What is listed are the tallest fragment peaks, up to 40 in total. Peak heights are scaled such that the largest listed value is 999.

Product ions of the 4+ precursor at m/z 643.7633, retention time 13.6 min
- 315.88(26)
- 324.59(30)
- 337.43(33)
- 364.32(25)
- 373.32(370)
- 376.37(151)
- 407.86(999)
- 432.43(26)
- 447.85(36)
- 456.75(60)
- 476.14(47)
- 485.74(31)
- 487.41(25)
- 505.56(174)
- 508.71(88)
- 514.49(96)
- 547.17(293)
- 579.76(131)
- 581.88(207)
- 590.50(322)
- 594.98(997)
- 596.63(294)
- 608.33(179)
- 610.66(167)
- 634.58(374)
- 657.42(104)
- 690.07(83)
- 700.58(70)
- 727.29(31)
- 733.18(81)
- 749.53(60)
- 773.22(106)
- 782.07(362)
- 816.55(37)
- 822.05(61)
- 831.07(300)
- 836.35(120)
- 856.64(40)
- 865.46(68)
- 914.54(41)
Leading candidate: [TMT6plex]-DREDS[Phospho]PERC[Carbamidomethyl]S[Phospho]DSDEEK[TMT6plex] (medium); else [TMT6plex]-DREDS[Phospho]PERC[Carbamidomethyl]SDS[Phospho]DEEK[TMT6plex] (very low)
Protein's organism: Homo sapiens
Fragment ions for the leading candidate:
y1 376.37
y3 634.58
y4 749.53
y5 836.35
y11^2 831.07
y12^2 914.54
b3^2 315.88
b4^2 373.32
b11^3 579.76
b14^3 690.07
y2-H2O 487.41
y11-H2O^2 822.05
y12-H3PO4^2 865.46
b5-H3PO4^2 407.86
b11-H3PO4^3 547.17
b15-H3PO4^3 700.58
y2 or b6^2 505.56
y11-H3PO4^2 or y10^2 782.07

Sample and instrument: The sample derives from Homo sapiens. The study asks which protein expression and phosphorylation changes follow microtubule depolymerization by vincristine in G1-phase primary acute lymphoblastic leukemia cells. Elutriated G1 cells were treated with vehicle or vincristine for 12 h, with or without palbociclib pretreatment to block death induction, in biological triplicate and measured by TMT-multiplexed phosphoproteomics and total proteomics. The sample: strain: ALL-5 primary acute lymphoblastic leukemia cells; material: cells (G1 phase, elutriated); health: acute lymphoblastic leukemia; medium: Iscove's Modified Dulbecco's Medium with supplements; extract: phosphopeptide enriched (TiO2 and Fe-NTA). Proteolytic enzyme: trypsin. Spectra from Orbitrap Fusion Lumos. Low-resolution MS/MS; allow 0.5 m/z on fragment masses.